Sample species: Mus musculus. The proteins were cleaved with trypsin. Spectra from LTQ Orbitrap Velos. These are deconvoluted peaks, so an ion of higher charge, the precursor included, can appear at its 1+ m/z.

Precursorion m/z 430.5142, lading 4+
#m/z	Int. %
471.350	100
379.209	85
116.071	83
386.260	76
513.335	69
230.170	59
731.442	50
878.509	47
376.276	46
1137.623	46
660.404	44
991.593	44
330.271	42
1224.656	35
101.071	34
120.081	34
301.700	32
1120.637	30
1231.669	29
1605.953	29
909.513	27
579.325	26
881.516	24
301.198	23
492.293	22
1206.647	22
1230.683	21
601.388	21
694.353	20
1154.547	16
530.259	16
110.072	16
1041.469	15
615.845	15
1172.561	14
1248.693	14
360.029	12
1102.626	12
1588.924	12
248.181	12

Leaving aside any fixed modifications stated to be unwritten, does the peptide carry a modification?
Yes, the peptide is modified: a TMT 6/10/11-plex tag on K2 and a TMT 6/10/11-plex tag on K10.

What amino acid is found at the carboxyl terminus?
Lysine (K).

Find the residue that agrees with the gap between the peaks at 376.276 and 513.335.
The distance between the peaks is 137.059, which fits the residue mass of histidine (H), 137.059.

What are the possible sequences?
LK[+229.1629]QELFAFHK[+229.1629]
Est. probability: 99%

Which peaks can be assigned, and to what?
| m/z | ion |
|---|---|
| 101.071 | imm(Q) |
| 110.072 | imm(H) |
| 120.081 | imm(F) |
| 230.170 | intact tag |
| 376.276 | y1 |
| 471.350 | b2 |
| 513.335 | y2 |
| 615.845 | y8-H2O^2 |
| 660.404 | y3 |
| 731.442 | y4 |
| 878.509 | y5 |
| 991.593 | y6 |
| 1102.626 | y7-H2O |
| 1120.637 | y7 |
| 1230.683 | y8-H2O |
| 1231.669 | y8-NH3 |
| 1248.693 | y8 |
| 1588.924 | y9-NH3 |
| 1605.953 | y9 |

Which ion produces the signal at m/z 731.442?
What appears at m/z 731.442 is y4, namely the last 4 residues (AFHK), charge 1+.

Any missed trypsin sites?
The enzyme failed to cut after K2, giving a count of 1.

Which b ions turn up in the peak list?
b2.